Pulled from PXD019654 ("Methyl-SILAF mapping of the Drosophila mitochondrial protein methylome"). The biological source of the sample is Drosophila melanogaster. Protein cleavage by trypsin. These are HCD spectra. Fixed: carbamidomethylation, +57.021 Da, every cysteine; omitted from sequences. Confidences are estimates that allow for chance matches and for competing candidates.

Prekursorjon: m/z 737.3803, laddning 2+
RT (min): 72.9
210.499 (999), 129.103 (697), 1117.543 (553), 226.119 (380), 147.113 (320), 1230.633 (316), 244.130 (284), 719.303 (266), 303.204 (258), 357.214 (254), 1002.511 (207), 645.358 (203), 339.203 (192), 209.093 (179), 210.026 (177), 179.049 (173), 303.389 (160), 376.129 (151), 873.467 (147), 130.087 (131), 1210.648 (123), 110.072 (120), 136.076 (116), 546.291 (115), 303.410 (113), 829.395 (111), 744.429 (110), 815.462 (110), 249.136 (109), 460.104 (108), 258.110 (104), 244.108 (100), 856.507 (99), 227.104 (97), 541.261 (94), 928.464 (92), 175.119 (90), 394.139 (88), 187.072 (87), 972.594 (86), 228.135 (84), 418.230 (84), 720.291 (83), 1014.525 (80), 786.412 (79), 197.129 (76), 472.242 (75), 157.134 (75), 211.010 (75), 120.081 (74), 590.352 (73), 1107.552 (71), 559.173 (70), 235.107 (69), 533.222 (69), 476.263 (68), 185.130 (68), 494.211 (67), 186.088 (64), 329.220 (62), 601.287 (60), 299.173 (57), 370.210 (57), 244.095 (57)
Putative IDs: {"DKLDEEVVQDGVK": 0.99}
PTMs: none | Elemental formula: C62H104N16O25 | Calculated monoisotopic mass: 1472.7359 Da | Intensity explained: 50% | Bonds covered: 10 of 12 | Neutral mass: 1472.746 Da | Residues whose order the peaks leave open: D1-K2, G11-V12
Assigned peaks: 129.103 is y1-H2O | 1117.543 is y10 | 226.119 is b2-H2O | 147.113 is y1 | 1230.633 is y11 | 244.130 is b2 | 303.204 is y3 | 357.214 is b3 | 1002.511 is y9 | 645.358 is y6 | 339.203 is b3-H2O | 873.467 is y8 | 130.087 is y1-NH3 | 546.291 is y5 | 829.395 is b7 | 744.429 is y7 | 227.104 is b2-NH3 | 928.464 is b8 | 228.135 is internal-VQ | 418.230 is y4 | 472.242 is b4 | 329.220 is a3 | 601.287 is b5 | 244.095 is internal-QD